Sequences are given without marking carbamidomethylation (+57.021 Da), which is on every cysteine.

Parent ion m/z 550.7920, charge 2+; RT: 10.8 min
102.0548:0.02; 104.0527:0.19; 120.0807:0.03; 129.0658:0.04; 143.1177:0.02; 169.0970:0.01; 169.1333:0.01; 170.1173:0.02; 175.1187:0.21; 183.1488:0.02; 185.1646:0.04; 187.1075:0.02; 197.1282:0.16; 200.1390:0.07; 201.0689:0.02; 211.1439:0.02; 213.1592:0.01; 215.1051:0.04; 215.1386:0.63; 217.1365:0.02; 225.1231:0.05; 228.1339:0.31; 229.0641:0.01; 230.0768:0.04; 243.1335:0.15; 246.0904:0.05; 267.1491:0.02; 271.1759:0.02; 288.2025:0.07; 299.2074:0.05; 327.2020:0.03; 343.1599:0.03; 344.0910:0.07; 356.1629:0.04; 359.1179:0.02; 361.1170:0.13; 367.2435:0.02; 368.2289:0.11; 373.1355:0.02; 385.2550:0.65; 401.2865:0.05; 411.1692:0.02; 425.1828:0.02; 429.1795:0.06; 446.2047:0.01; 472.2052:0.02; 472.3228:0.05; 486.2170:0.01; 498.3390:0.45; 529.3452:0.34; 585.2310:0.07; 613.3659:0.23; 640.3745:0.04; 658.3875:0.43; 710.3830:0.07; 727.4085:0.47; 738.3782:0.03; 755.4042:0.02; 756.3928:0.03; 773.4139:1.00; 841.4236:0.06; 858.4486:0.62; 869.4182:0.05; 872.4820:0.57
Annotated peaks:
ion	m/z
y1	175.1187
y2	288.2025
y3	385.2550
y4	498.3390
y5	613.3659
y6	727.4085
y7	858.4486
b2	243.1335
y2-NH3	271.1759
y3-H2O	367.2435
y3-NH3	368.2289
y6-NH3	710.3830
y7-NH3	841.4236
b2-H2O	225.1231
b3-H2O	356.1629
b5-H2O	585.2310
a1	102.0548
a2	215.1386
int(IP-CO)	183.1488
int(IP)	211.1439
int(ND)	230.0768
int(MN)	246.0904
int(NDI)	343.1599
int(MND)	361.1170
imm. M	104.0527
Peptide: EIMNDIPIR
Estimated confidence: very strong
Mods: none; Mass error: -0.1 ppm; Backbone bonds with an ion: 7 of 8; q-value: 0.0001; Neutral mass: 1099.569 Da; Stretches of unproven order: E1-I2

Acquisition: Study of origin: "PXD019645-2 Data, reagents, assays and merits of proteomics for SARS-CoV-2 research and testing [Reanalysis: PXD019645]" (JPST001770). enzyme=trypsin. Measured on Orbitrap Fusion Lumos.